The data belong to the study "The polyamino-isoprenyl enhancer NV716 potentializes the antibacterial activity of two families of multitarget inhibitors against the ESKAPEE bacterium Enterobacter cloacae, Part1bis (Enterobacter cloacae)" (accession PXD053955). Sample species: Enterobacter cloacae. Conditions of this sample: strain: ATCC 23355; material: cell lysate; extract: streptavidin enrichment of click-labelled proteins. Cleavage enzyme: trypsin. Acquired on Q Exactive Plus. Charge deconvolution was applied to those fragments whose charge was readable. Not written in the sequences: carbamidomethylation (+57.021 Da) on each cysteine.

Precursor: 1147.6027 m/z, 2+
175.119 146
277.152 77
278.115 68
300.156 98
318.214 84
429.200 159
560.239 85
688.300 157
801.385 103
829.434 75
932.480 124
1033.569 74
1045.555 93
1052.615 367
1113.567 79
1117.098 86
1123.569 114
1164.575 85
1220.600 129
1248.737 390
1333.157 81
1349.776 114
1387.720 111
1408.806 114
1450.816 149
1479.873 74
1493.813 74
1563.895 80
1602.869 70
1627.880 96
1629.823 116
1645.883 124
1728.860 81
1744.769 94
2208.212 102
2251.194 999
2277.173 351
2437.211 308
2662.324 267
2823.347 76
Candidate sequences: {"ADLEMQIESLKEELAYLK(carb)K": "20%", "ADLEMQIESLKEELAYLKK(carb)": "15%"}
Positional isomers that this scan does not fully resolve.
Identified fragments under the best match: 318.21 is y2 | 1493.81 is y12 | 300.16 is b3 | 429.20 is b4 | 560.24 is b5 | 688.30 is b6 | 801.39 is b7 | 1629.82 is b14 | 1045.56 is y17-H2O++